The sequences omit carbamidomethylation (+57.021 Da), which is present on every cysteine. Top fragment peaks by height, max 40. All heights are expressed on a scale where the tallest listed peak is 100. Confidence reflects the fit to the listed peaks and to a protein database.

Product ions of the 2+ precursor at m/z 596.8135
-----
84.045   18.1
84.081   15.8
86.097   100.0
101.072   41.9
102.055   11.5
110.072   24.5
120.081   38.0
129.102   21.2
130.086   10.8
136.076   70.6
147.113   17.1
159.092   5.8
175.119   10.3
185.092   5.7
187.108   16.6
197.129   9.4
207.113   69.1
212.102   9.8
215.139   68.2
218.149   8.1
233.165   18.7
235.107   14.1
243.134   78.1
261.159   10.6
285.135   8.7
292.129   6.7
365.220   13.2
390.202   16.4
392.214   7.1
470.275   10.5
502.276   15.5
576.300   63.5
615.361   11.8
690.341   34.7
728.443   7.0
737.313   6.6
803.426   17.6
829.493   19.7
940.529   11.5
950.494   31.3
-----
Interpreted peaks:
84.045: immonium E-18
84.081: immonium K-17
86.097: immonium L/I
102.055: immonium E
120.081: immonium F
129.102: y1-18
130.086: y1-17
147.113: y1
185.092: PS internal
212.102: NP internal
215.139: a2
233.165: FL-28 internal
243.134: b2
261.159: FL internal
390.202: b3
392.214: y4
576.300: y6
690.341: y7
803.426: y8
950.494: y9
Best candidate: LEFLNPSGSTK (0.99)
Elemental formula: C53H85N13O18; Intensity explained: 61%; Backbone bonds with an ion: 6 of 10; Protein's organism: Myxococcus xanthus; Precursor neutral mass: 1191.612 Da; Order not fixed by the main ion series: L1-E2, P6-S7, G8-T10

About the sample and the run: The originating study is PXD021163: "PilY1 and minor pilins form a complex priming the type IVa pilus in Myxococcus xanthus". The sample is from Myxococcus xanthus DK 1622. Sample details: strain: DK1622 derivative. The digesting enzyme was trypsin. The instrument used was Q Exactive.